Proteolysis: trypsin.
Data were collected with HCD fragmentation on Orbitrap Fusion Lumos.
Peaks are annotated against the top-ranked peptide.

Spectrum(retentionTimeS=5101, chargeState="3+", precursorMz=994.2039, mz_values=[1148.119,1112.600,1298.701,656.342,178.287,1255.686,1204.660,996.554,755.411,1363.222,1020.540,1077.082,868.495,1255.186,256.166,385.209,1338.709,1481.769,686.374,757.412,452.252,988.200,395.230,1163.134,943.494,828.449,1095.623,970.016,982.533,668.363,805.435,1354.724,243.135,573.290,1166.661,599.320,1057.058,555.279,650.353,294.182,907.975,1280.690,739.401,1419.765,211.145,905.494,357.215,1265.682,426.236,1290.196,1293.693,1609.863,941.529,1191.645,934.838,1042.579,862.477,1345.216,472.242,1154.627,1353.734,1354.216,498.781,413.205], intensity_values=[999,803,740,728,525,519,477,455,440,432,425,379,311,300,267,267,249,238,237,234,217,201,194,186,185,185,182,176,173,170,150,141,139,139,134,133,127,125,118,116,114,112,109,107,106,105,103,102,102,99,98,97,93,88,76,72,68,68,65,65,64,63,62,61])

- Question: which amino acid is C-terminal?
  Lysine, symbol K.

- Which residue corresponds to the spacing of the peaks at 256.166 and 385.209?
  gap=129.043; residue=glutamate (E); residue mass=129.043

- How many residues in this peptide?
  Peptide length = 29 residues.

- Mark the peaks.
  1148.119 y22++ | 1112.600 y21++ | 1298.701 y25++ | 656.342 y6 | 1255.686 y24++ M+1 | 1204.660 y23++ | 996.554 y9 | 755.411 y7 | 1363.222 y26++ | 1020.540 y19++ | 1077.082 y20++ | 868.495 y8 | 1255.186 y24++ | 256.166 b3 | 385.209 b4 | 1338.709 y13 | 1481.769 y14 | 686.374 b7 | 757.412 b8 | 452.252 y4 | 988.200 p-H2O+++ | 395.230 y3 | 1163.134 b23++ | 943.494 b19++ | 828.449 b9 | 1095.623 y10 | 970.016 y18++ | 668.363 b7-H2O | 805.435 y15++ | 1354.724 y26-H2O++ M+1 | 243.135 internal LE | 573.290 b6 | 1166.661 y11 | 599.320 y5 | 1057.058 b21++ | 555.279 b6-H2O | 294.182 y2 | 907.975 b18++ | 739.401 b8-H2O | 1419.765 y27++ | 905.494 y17++ | 357.215 a4 | 426.236 y8-NH3++ | 1290.196 y25-NH3++ | 1293.693 b26++ | 1609.863 y15 | 941.529 b10 | 1191.645 b24++ | 1042.579 b11 | 472.242 b5 | 1154.627 b23-NH3++ | 1353.734 b14-H2O | 1354.216 y26-H2O++ | 498.781 y9++

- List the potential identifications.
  {"AALESTLAAITESLKE(+14.02)GDAVQLVGFGTFK": "90%"}